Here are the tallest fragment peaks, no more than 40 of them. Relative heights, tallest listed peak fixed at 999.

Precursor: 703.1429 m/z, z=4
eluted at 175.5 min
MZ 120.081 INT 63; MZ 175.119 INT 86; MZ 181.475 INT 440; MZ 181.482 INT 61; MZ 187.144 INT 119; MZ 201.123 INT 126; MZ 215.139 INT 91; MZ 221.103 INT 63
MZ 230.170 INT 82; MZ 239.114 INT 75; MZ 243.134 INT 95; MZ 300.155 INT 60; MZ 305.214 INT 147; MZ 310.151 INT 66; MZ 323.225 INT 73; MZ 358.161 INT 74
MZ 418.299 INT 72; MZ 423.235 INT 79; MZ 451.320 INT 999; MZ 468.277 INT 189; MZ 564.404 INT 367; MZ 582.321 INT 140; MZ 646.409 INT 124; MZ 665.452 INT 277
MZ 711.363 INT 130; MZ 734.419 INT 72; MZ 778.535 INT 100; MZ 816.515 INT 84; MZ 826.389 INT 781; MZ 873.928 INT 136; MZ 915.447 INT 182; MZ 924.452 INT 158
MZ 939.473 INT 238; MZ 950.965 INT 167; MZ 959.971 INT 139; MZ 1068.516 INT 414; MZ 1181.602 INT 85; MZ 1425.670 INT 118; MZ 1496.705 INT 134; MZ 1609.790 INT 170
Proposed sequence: [TMTpro]-YNEDLELEDAIHTAILTLK[TMTpro]
Reliability: secure
PTMs: a TMTpro tag on the N-terminus and a TMTpro tag on K19
Chemical formula: C114[13C]14H207N25[15N]4O40
Calculated mass: 2808.5406 Da
Mass error: +0.7 ppm
Intensity explained: 82%
Ions assigned:
ion	m/z
internal LT-CO	187.14
internal LT	215.14
internal HT-H2O	221.10
internal HT	239.11
internal LE	243.13
internal DAI	300.16
tag ion	305.21
internal HTA	310.15
internal EDL	358.16
internal AIHT	423.24
y1	451.32
b1	468.28
y2	564.40
b2	582.32
y3	665.45
b3	711.36
y4	778.54
b4	826.39
b12²⁺	873.93
b13-H2O²⁺	915.45
b13²⁺	924.45
b5	939.47
b14-H2O²⁺	950.97
b14²⁺	959.97
b6	1068.52
b7	1181.60
b9	1425.67
b10	1496.71
b11	1609.79

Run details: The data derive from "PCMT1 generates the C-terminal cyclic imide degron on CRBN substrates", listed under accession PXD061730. The study covers Homo sapiens and Mus musculus. Recorded for this sample: run type: fraction series; material: hippocampus; tmt channels: wild type and Crbn knockout mice (4 each); fraction: 14. Protease for the digest: trypsin. Precursors were fragmented using HCD; instrument: Orbitrap Eclipse.